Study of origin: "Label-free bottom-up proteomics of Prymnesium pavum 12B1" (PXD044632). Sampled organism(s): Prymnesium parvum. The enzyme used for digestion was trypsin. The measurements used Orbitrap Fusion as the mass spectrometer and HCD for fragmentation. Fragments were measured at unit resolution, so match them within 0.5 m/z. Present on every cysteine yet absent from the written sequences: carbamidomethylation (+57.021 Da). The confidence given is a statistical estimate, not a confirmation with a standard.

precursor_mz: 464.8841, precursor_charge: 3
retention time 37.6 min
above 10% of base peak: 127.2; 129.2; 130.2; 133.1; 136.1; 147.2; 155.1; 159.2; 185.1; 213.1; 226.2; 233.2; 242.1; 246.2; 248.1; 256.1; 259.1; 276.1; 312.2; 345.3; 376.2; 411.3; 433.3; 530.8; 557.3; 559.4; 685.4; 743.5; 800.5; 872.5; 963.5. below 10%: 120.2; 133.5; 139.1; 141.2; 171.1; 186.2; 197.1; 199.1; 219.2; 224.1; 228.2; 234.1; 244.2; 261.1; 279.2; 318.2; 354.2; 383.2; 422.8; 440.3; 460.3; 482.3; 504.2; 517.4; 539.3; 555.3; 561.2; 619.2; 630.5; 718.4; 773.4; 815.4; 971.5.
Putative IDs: {"DCGPYDKPDVVK": "99%"}
Mods: only the fixed ones; Molecular formula: C60H93N15O21S; Precursor error: -6.2 ppm; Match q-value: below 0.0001; Protein's organism: Prymnesium parvum; Precursor neutral mass: 1391.630 Da; Order not shown by the fragments: D1-C2
Peak labels: y1-H2O at 129.2 | imm(Y) at 136.1 | y1 at 147.2 | y2-H2O at 228.2 | y2 at 246.2 | a2 at 248.1 | b2 at 276.1 | y5 2+ at 279.2 | y3 at 345.3 | y4 at 460.3 | y8 2+ at 482.3 | y9 2+ at 530.8 | y5-H2O at 539.3 | y5 at 557.3 | y10 2+ at 559.4 | y11-H2O 2+ at 630.5 | y6 at 685.4 | y7 at 800.5 | y8 at 963.5